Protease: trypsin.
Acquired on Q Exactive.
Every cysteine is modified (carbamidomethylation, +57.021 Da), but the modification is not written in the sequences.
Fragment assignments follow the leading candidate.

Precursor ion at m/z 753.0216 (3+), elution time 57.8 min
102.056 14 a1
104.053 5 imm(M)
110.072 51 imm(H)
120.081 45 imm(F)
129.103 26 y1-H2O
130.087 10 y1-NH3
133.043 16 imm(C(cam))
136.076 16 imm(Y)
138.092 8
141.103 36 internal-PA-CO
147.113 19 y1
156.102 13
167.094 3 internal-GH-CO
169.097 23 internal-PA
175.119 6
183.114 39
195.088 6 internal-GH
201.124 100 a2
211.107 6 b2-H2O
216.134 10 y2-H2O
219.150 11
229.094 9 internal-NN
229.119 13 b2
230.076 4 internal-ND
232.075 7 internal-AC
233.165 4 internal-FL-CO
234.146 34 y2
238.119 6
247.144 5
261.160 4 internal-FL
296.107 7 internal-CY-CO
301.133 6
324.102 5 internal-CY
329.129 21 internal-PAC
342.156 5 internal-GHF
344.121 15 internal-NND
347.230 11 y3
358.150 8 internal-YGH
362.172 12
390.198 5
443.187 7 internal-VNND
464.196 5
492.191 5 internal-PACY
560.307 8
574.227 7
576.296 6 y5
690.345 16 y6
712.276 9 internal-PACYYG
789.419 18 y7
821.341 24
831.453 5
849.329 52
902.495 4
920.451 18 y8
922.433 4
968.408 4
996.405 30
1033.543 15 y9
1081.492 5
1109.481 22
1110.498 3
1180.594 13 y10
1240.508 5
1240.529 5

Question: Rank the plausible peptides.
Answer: EVPACYYGHFLMVNNDISK 99%

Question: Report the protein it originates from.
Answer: ABC transporter substrate-binding protein (HMPREF9195_00521, A0AA87NSU5, Treponema medium), residues 310 to 328.